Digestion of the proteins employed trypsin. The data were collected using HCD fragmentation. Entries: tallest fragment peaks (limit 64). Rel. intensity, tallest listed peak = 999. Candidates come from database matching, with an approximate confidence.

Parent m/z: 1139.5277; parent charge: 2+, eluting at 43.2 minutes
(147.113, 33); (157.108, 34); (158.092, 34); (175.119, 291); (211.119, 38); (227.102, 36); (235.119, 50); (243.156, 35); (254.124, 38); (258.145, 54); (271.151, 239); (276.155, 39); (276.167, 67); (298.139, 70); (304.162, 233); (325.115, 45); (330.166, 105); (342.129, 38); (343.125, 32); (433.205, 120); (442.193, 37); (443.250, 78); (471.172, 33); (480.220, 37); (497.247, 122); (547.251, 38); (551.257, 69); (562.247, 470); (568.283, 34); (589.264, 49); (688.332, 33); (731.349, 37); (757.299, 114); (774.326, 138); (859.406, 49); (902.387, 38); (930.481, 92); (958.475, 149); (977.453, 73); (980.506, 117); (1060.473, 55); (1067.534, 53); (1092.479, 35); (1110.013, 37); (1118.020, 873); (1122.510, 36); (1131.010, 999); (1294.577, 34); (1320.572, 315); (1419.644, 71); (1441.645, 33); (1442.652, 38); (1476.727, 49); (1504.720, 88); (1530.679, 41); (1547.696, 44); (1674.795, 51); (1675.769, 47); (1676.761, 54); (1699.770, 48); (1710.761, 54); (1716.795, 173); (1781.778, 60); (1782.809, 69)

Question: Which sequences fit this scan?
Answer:
1) [Carbamyl]-ARPEAYQVPASYQPDEEER, probability 99%

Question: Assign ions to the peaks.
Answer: 1131.01: parent-NH3(2+) | 562.25: y4 | 1320.57: y11 | 175.12: y1 | 271.15: b2 | 304.16: y2 | 1716.80: b15 | 958.48: b8 | 774.33: y6 | 497.25: b4 | 433.21: y3 | 757.30: y6-NH3 | 930.48: a8 | 1504.72: b13 | 1419.64: y12 | 298.14: PEA internal | 551.26: b5-NH3 | 1710.76: y14 | 589.26: PEAYQ internal | 859.41: b7 | 1476.73: a13 | 1699.77: b15-NH3 | 1547.70: y13 | 1530.68: y13-NH3 | 342.13: PDE internal | 254.12: b2-NH3 | 902.39: y7 | 547.25: PASYQ internal | 480.22: b4-NH3 | 731.35: b6 | 227.10: PE internal | 243.16: a2 | 158.09: y1-NH3 | 568.28: b5 | 157.11: y1-H2O | 688.33: PEAYQV internal | 471.17: PDEE internal

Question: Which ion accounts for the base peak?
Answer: m/z 1131.010 is parent-NH3(2+): the whole peptide after loss of ammonia.

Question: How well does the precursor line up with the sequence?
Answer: Theoretical m/z 1139.5222; mass error +4.8 ppm.